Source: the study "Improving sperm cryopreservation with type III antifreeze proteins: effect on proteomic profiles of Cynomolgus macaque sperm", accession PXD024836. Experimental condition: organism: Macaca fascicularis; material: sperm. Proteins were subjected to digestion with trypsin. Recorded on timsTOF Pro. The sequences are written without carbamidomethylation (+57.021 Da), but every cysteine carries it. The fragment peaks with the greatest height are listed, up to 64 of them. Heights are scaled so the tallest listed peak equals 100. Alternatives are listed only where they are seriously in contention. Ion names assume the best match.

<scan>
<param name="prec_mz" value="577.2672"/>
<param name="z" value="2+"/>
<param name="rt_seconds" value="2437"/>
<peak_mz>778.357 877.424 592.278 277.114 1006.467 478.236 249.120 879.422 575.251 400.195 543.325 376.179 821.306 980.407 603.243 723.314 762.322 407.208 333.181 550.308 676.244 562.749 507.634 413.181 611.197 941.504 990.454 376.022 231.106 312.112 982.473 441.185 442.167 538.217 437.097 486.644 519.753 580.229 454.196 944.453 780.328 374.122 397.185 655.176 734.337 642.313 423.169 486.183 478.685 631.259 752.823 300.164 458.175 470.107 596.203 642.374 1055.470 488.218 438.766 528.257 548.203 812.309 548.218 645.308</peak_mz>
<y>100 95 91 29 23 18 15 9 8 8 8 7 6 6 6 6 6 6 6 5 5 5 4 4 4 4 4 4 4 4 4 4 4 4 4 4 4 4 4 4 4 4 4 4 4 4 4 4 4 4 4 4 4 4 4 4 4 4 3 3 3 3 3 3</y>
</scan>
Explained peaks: [(407.208, "y3"), (478.236, "y4"), (592.278, "y5"), (778.357, "y6"), (877.424, "y7"), (1006.467, "y8"), (277.114, "b2"), (376.179, "b3"), (231.106, "y4-NH3^2"), (575.251, "y5-NH3"), (249.120, "a2"), (400.195, "int. VWN")]
Matches:
- FEVWNAMTR | 0.99
PTMs: none; Calculated mass: 1152.5386 Da; Share of listed intensity explained: 64%; Precursor neutral mass: 1152.520 Da; Order taken from the database: M7-R9